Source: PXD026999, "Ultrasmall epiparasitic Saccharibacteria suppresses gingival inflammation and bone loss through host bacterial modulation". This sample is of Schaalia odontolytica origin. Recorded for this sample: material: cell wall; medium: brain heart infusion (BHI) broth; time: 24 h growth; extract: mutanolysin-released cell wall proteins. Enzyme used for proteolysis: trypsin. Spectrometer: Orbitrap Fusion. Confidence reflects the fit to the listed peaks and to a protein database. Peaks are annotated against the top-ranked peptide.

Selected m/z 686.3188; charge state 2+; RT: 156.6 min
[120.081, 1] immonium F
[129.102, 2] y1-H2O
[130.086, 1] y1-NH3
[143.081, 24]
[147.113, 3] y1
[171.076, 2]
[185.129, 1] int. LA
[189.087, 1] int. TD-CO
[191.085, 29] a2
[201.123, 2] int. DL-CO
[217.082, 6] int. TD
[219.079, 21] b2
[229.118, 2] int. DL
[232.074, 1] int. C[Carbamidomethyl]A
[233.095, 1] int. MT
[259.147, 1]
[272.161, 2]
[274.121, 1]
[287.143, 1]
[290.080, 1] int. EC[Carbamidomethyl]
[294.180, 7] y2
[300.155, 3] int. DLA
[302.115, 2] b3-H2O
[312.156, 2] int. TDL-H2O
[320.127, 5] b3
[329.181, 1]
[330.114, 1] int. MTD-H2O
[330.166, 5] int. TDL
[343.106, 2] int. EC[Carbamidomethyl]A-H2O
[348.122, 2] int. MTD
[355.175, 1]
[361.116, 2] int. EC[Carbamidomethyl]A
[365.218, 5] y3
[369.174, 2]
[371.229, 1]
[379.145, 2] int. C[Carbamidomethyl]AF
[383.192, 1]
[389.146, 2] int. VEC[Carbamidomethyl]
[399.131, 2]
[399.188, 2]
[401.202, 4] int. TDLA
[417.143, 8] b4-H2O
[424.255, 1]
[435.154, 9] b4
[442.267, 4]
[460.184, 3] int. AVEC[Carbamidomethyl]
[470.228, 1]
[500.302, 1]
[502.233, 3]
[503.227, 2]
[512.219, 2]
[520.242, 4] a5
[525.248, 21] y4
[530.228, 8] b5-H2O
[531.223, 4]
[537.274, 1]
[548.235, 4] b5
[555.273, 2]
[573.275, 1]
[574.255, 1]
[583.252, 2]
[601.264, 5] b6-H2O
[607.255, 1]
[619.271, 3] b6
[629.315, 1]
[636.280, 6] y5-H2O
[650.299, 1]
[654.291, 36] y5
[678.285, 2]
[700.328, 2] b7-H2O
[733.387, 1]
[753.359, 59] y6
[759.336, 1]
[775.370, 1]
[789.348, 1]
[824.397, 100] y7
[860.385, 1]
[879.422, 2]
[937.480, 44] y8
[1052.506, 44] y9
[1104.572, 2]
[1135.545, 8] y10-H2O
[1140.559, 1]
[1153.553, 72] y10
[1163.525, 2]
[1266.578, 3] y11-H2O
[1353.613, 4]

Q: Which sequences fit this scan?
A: SMTDLAVEC[Carbamidomethyl]AFK 0.99

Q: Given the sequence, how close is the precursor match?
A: Using the theoretical m/z of 686.3178, one obtains an error of +1.5 ppm.

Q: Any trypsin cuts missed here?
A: None were missed.

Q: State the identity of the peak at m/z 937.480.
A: m/z 937.480 represents y8, namely the last 8 residues (LAVECAFK), charge 1+.

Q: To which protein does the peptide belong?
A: Pyrophosphate--fructose 6-phosphate 1-phosphotransferase (pfp, A0A857A9N8), residues 341 to 352.